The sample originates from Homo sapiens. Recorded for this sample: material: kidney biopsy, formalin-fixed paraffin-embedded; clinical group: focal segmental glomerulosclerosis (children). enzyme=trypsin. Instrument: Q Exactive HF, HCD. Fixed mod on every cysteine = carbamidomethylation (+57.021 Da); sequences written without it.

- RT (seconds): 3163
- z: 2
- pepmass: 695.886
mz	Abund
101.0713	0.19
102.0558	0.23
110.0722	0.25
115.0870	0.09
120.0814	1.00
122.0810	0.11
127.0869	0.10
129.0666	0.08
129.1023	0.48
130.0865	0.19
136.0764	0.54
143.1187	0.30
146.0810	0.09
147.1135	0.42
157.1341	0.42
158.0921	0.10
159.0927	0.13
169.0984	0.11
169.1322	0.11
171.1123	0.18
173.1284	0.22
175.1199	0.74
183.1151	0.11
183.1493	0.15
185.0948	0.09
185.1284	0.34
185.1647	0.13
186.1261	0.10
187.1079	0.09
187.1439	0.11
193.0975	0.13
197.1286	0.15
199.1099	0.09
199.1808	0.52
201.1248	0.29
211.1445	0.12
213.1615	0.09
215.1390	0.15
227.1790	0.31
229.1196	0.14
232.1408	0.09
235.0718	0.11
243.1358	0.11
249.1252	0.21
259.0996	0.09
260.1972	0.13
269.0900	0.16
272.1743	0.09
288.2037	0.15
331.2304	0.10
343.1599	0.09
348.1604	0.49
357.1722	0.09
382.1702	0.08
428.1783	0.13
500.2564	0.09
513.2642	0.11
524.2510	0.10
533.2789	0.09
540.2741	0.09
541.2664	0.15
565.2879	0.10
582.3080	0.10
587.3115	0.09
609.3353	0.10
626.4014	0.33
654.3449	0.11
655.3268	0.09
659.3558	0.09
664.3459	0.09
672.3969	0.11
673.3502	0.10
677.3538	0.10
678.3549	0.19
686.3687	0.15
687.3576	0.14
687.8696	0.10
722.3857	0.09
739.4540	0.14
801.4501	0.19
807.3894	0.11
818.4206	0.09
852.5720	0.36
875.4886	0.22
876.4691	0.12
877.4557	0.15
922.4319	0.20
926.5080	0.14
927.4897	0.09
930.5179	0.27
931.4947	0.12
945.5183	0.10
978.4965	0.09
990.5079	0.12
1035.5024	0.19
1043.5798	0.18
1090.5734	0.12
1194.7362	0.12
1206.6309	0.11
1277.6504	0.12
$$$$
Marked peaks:
y1 +K: 147.1135
y2 +L: 260.1972
y3 +A: 331.2304
y8: 930.5179
y9 +L: 1043.5798
y10 +M[Dioxidation]: 1206.6309
y11 +A: 1277.6504
b2 +LA: 185.1284
b3 +M[Dioxidation]: 348.1604
y1-H2O: 129.1023
y1-NH3: 130.0865
a2: 157.1341
prec-NH3++: 687.3576
imm. E: 102.0558
Call: LAM[Dioxidation]LEEDLLALK
Estimated confidence: high, 90%
Calculated mass: 1389.7425 Da | Cleavages seen: 7 of 11 | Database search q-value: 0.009 | Protein: 3-hydroxyisobutyryl-CoA hydrolase, mitochondrial (HIBCH, Q6NVY1) | Protein positions: 222-233 | Observed mass: 1389.757 Da | Residues whose order the peaks leave open: E5-L9